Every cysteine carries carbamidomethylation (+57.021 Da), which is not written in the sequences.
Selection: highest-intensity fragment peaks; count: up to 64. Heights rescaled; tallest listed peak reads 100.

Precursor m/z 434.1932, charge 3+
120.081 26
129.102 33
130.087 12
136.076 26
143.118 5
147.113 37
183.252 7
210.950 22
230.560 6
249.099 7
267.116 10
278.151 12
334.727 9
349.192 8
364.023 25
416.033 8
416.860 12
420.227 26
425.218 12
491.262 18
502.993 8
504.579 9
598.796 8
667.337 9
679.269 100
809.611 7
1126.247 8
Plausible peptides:
  ERYDDMAAAMK | confident
Formula: C53H85N15O19S2
Calculated monoisotopic mass: 1299.5588 Da
Intensity explained: 58%
Bond coverage: 6 of 10
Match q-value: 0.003
Precursor neutral mass: 1299.558 Da
Assignments:
147.113: y1
278.151: y2
349.192: y3
420.227: y4
491.262: y5
679.269: b5
129.102: y1-H2O
130.087: y1-NH3
136.076: immonium Y

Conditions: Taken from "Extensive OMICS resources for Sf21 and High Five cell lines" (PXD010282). Organisms in this study: Spodoptera frugiperda and Trichoplusia ni. Sample conditions: strain: High Five; material: cells; extract: tryptic peptides, high pH reversed-phase prefractionated; method: MaxQuant Andromeda peak list, HCD FTMS. Proteins were cut into peptides with trypsin. Processing: isotope clusters collapsed and converted to charge 1; other peaks left as measured.